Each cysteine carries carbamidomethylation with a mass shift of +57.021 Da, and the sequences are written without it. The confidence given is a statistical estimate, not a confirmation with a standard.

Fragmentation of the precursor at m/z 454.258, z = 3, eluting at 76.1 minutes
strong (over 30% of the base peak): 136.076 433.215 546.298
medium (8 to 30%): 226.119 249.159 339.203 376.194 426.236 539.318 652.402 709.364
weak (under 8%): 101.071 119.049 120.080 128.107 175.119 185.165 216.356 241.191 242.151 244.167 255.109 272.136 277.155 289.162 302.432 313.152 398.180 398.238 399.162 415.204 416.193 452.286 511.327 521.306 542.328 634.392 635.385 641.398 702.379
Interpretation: SPQLLIYLGSNR
Conf.: 99%
Formula: C61H101N17O18
Theoretical neutral mass: 1359.7510 Da
Bonds covered: 9 of 11
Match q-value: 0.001
Protein's organism: Homo sapiens
Fragment matches:
- 433.22: y(4)
- 136.08: imm(Y)
- 546.30: y(5)
- 539.32: b(5)
- 652.40: b(6)
- 426.24: b(4)
- 709.36: y(6)
- 226.12: int(PQ)
- 339.20: int(PQL)
- 249.16: int(IY-CO)
- 376.19: y(3)
- 175.12: y(1)
- 511.33: a(5)
- 416.19: y(4)-NH3
- 452.29: int(PQLL)
- 101.07: imm(Q)
- 634.39: b(6)-H2O
- 415.20: y(4)-H2O
- 313.15: b(3)
- 521.31: b(5)-H2O
- 289.16: y(2)
- 242.15: int(QL)
- 272.14: y(2)-NH3
- 398.24: a(4)
- 277.16: int(IY)

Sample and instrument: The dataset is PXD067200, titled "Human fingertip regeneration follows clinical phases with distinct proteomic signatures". In terms of species, the sample is from Homo sapiens. The sample: material: wound fluid; clinical group: fingertip amputation wound; treatment: silicone finger cap. The protease used was trypsin. Spectrometer: Q Exactive HF.